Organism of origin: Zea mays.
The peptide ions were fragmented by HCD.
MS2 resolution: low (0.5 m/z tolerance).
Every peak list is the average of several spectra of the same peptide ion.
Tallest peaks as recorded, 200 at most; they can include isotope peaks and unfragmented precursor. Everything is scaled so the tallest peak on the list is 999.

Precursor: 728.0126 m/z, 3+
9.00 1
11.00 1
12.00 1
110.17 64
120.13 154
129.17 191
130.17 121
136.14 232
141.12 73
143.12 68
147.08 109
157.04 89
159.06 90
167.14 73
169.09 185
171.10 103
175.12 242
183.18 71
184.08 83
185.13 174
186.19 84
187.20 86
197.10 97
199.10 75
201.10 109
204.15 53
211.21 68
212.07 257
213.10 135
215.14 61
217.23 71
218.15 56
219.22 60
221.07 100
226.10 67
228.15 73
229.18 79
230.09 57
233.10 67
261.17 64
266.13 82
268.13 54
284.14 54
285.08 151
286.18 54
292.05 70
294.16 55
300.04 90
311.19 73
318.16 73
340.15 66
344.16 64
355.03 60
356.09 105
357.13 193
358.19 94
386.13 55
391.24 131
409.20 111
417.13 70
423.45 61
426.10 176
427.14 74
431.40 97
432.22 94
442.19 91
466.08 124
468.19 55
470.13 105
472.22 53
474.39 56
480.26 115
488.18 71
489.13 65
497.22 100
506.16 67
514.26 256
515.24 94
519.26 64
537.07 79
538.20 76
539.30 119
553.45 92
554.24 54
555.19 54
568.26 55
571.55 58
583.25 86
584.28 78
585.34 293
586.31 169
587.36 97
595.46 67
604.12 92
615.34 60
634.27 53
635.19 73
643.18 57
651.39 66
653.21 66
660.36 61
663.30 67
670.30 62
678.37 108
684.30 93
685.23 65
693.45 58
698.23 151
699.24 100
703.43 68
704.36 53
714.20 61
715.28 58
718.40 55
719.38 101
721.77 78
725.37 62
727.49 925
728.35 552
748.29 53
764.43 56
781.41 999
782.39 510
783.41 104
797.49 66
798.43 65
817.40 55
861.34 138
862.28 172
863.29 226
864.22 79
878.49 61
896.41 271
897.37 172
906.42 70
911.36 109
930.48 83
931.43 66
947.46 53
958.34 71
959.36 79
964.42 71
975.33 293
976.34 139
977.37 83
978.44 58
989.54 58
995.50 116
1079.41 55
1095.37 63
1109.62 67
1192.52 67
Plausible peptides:
1) M(ox)HANLDYN(deam)PNVDPVAPLER - 75%
2) M(ox)HANLDYNPN(deam)VDPVAPLER - 20%
Protein match: Beta-amylase (BMY1, P55005) | Residues: 439-457
Fragment ions (top candidate): 175.12 -> y1 +R | 417.13 -> y3 +LE | 514.26 -> y4 +P | 585.34 -> y5 +A | 684.30 -> y6 +V | 781.41 -> y7 +P | 391.24 -> y7++ | 896.41 -> y8 +D | 995.50 -> y9 +V | 1109.62 -> y10 +N | 604.12 -> y11++ +P | 285.08 -> b2 +M(ox)H | 356.09 -> b3 +A | 470.13 -> b4 +N | 583.25 -> b5 +L | 698.23 -> b6 +D | 861.34 -> b7 +Y | 431.40 -> b7++ | 157.04 -> y1-H2O | 497.22 -> y4-NH3 | 568.26 -> y5-NH3 | 764.43 -> y7-NH3 | 878.49 -> y8-H2O | 958.34 -> b8-H2O | 959.36 -> b8-NH3 | 442.19 -> a4 | 136.14 -> Imm-Y | 515.24 -> y4 M+1 | 782.39 -> y7 M+1 | 897.37 -> y8 M+1